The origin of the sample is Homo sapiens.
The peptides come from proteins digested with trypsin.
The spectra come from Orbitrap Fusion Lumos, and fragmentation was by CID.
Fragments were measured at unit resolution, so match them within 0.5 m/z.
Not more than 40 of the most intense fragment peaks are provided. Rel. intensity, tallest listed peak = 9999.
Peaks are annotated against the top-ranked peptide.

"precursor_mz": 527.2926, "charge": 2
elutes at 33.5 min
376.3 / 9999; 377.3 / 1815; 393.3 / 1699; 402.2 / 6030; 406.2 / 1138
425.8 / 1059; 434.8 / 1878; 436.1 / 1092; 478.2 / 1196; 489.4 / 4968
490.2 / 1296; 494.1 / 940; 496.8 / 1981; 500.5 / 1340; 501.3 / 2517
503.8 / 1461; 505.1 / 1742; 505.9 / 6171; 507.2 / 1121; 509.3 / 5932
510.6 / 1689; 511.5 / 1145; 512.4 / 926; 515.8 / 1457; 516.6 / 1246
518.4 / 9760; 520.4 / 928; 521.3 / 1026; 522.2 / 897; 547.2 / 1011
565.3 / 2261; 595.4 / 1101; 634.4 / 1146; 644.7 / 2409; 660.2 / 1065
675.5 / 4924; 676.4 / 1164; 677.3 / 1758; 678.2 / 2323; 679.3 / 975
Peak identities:
mz,ion
376.3,y1
377.3,y1 isotope
402.2,y5++
436.1,b4
489.4,y2
490.2,y2 isotope
518.4,p-H2O++
547.2,b5-H2O
565.3,b5
675.5,y4
676.4,y4 isotope
678.2,b6
679.3,b6 isotope
Potential peptides: {"SYQGELK[+229.1629]": "98%"}
Mods: a TMT 6/10/11-plex tag on K7
Theoretical neutral mass: 1052.5705 Da
Share of listed intensity explained: 50%
Bonds covered: 5 of 6
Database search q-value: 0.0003
From protein: Elongation factor G, mitochondrial (GFM1, Q96RP9)
Position in protein: 373-379
Species: Homo sapiens
Residues the ladder does not order: S1-Y2